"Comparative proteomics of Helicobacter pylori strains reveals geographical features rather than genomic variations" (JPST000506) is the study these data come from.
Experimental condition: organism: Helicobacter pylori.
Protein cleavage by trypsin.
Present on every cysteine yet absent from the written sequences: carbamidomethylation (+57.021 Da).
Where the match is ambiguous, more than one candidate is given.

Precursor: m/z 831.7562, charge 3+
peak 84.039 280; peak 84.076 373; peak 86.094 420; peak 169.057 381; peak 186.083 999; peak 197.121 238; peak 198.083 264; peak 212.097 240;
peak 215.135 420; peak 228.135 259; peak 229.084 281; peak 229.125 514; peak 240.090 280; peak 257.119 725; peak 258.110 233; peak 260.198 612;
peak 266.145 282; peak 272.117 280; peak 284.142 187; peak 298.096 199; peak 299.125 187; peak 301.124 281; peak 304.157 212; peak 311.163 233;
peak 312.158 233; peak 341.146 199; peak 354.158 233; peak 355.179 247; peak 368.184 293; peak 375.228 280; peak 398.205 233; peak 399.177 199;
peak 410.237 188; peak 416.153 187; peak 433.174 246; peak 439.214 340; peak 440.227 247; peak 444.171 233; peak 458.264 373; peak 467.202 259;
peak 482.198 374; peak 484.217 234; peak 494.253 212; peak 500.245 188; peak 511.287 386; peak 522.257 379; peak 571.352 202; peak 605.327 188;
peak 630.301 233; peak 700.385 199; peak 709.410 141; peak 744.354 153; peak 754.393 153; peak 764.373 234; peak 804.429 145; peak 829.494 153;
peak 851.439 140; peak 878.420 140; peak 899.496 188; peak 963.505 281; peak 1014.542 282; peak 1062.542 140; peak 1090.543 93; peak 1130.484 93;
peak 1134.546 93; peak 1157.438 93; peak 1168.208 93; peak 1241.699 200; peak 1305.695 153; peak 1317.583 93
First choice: NAALSLTM(ox)SPSVNLDAQELM(ox)DIK (good, 90%)
Modified residues: oxidation on M8 and oxidation on M20
Elemental formula: C104H177N27O39S2
Bond coverage: 8 of 22
Protein: Large ribosomal subunit protein uL1 (rplA, Q9ZK21)
Location: 212-234
Observed mass: 2492.247 Da
Peaks accounted for: 86.094 (immonium L/I); 169.057 (b2-NH3); 186.083 (b2); 229.125 (a3); 240.090 (b3-NH3); 257.119 (b3); 260.198 (y2); 375.228 (y3); 398.205 (PSVN internal); 433.174 (TM(ox)SP internal); 439.214 (b5-H2O); 440.227 (b5-NH3); 444.171 (DAQE internal); 458.264 (y4-CH4SO); 511.287 (PSVNL internal); 522.257 (y4); 571.352 (y5-CH4SO); 700.385 (y6-CH4SO); 764.373 (y6); 899.496 (y8-CH4SO); 963.505 (y8); 1062.542 (y19 2+)